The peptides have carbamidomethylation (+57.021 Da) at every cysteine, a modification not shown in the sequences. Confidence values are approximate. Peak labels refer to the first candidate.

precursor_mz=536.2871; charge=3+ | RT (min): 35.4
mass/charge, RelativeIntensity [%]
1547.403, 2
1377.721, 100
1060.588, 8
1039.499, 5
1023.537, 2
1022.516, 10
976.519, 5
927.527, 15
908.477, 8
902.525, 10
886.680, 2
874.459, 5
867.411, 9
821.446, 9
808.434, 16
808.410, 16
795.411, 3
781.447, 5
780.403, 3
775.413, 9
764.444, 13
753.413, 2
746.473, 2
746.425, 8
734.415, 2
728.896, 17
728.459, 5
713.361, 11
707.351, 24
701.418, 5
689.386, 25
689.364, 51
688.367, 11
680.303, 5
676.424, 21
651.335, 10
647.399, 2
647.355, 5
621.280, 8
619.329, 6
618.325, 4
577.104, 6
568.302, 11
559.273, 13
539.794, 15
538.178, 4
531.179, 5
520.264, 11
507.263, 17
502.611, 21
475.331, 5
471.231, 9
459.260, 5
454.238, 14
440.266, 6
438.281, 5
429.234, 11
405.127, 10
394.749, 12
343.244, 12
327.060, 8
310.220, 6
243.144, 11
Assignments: [(343.244, "b3+"), (454.238, "y7++"), (502.611, "y12+++"), (568.302, "y9++"), (680.303, "y5+"), (689.364, "y11++"), (753.413, "y12++"), (781.447, "b7-H2O+"), (808.410, "y6+"), (1022.516, "y8+"), (1377.721, "y11+")]
Putative IDs:
1. TKLELDVKDFQDR (high)
Formula: C70H115N19O24; Monoisotopic mass: 1605.8362 Da; Precursor error: +2.0 ppm; Share of listed intensity explained: 36%; Cleavages seen: 8 of 12; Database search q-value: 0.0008; Residues whose order the peaks leave open: D9-R13

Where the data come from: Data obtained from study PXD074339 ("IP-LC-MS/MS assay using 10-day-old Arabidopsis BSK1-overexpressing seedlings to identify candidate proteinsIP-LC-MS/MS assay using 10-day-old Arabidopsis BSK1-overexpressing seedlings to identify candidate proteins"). Sample source (organism): Arabidopsis thaliana. The sample: material: seedlings; time: 10 days; extract: anti-GFP immunoprecipitation. The digesting enzyme was trypsin. Instrument = timsTOF Pro; fragmentation = CID.